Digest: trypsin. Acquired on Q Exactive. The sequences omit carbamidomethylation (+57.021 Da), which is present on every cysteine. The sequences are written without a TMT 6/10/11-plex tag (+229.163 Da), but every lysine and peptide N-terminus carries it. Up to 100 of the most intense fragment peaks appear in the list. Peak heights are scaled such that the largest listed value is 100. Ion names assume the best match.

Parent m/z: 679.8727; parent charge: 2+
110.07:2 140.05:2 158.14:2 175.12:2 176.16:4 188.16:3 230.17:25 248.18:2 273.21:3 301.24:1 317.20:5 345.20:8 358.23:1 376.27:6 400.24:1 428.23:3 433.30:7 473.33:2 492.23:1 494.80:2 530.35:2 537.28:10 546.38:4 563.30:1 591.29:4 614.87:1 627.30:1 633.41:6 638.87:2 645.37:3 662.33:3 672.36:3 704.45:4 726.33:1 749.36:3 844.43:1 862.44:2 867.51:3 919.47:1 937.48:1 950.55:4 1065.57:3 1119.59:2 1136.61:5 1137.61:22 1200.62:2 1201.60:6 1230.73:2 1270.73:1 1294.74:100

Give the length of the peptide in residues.
A total of 8 residues.

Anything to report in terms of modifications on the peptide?
Yes - oxidation on M2.

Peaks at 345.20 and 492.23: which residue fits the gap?
With a residue mass of 147.04, methionine (M) with oxidation matches the gap of 147.03.

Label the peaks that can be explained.
376.27 y1; 433.30 y2; 546.38 y3; 633.41 y4; 704.45 y5; 867.51 y6; 345.20 b1; 492.23 b2; 726.33 b4; 950.55 y7-CH4SO; 428.23 b2-CH4SO; 591.29 b3-CH4SO; 662.33 b4-CH4SO; 749.36 b5-CH4SO; 862.44 b6-CH4SO; 919.47 b7-CH4SO; 317.20 a1; 627.30 a3; 230.17 whole tag

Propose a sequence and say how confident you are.
DM[Oxidation]YASLGK (prob. 99%)

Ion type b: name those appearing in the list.
b1, b2 and b4.

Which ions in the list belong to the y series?
y1, y2, y3, y4, y5 and y6.

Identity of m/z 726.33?
The signal at m/z 726.33 is annotated b4: the first 4 residues (DMYA), charge 1+.

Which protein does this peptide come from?
EF-hand domain-containing protein (NEMVEDRAFT_v1g163008, A7RUX1), residues 55 to 62 (shared; other genes: 1).